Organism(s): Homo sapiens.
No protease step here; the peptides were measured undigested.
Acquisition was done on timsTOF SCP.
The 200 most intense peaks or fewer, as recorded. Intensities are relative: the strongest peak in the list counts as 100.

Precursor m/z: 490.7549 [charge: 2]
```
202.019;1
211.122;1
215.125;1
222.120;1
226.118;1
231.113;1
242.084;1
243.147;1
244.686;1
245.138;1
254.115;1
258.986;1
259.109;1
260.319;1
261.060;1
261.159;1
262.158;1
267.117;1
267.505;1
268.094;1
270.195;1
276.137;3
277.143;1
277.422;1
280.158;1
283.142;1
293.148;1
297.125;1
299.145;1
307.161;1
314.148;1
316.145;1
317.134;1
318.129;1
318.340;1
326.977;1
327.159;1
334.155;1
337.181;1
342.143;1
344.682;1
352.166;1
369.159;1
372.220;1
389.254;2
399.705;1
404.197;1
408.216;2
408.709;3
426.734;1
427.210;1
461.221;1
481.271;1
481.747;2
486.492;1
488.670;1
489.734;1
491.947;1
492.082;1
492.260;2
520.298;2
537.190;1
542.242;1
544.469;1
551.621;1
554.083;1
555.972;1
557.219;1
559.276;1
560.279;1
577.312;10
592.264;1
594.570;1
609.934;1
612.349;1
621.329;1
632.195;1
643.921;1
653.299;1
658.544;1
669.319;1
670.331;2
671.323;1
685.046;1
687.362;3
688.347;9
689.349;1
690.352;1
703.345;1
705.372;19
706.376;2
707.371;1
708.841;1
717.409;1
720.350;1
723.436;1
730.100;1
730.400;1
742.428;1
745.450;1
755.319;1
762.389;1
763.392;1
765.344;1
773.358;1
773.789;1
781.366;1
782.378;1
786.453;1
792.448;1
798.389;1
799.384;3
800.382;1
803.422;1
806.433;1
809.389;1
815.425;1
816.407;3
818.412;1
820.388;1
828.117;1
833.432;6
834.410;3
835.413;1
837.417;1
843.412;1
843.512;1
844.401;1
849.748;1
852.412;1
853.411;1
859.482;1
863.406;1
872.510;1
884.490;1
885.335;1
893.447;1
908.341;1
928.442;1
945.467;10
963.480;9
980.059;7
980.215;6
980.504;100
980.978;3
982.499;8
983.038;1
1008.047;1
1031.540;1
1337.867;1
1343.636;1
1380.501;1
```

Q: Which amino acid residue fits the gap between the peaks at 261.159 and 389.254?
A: The residue mass of lysine (K) is 128.095, which matches the gap of 128.095.

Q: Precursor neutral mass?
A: By the relation M = (m/z − 1.00728) × 2, M is 979.495 Da.

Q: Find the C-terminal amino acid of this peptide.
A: Lysine, written K.

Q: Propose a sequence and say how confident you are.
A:
#1 FQQGMKNK (0.99)

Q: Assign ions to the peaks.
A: y(2) 261.159; y(3) 389.254; y(4) 520.298; y(5) 577.312; y(6) 705.372; y(7) 833.432; b(2) 276.137; b(3) 404.197; b(4) 461.221; b(5) 592.264; b(6) 720.350; b(7) 834.410; y(2)-H2O 243.147; y(3)-NH3 372.220; y(6)-NH3 688.347; y(6)-NH3 2+ 344.682; b(2)-NH3 259.109; b(6)-NH3 703.345; b(6)-NH3 2+ 352.166; b(7)-H2O 816.407; b(7)-H2O 2+ 408.709; precursor-H2O 2+ 481.747; precursor 980.504; int QQG 314.148; int QGM 317.134; y(2) M+1 262.158; b(2) M+1 277.143; y(6)-NH3 M+1 689.349; y(6)-NH3 M+2 690.352; y(6) M+1 706.376; y(6) M+2 707.371; b(7) M+1 835.413

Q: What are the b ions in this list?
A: b2, b3, b4, b5, b6 and b7.

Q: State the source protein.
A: Sodium/potassium-transporting ATPase subunit alpha-1 (ATP1A1, P05023), residues 945 to 952 (other genes whose proteins hold it: 2).

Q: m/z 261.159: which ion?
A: m/z 261.159 is due to y(2), that is, the last 2 residues (NK), charge 1+.